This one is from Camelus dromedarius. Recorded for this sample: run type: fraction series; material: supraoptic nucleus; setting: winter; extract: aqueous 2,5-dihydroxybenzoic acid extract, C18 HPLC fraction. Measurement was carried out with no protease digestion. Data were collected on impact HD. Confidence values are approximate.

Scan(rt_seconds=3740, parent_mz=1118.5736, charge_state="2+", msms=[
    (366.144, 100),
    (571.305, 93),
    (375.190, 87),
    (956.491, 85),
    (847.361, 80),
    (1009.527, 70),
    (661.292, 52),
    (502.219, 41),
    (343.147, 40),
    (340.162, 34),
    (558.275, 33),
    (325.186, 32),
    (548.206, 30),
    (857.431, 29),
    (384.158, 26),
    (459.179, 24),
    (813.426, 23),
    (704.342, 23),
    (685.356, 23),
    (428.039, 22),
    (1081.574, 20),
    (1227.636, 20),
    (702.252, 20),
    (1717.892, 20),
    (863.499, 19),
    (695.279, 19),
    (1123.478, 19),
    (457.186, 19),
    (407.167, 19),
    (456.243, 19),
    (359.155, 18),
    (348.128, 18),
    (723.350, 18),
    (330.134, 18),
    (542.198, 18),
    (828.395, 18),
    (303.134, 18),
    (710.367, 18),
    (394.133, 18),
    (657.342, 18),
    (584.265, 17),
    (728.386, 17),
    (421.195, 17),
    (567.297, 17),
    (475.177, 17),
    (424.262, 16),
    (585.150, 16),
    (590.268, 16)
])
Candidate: VVEETVAEVAEAPVGANPVQVE (90%)
Mods: none
Molecular formula: C97H158N24O36
Calculated mass: 2235.1271 Da
Mass error: +2.5 ppm
Share of listed intensity explained: 40%
Cleavages seen: 10 of 21
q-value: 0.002
Fragment annotation: int. PVQ (325.186), int. GANP (340.162), y3 (375.190), y4-H2O (456.243), b5 (558.275), y5 (571.305), b6 (657.342), y6 (685.356), b7-H2O (710.367), b7 (728.386), y8 (813.426), b8 (857.431), b9 (956.491), y10 (1009.527)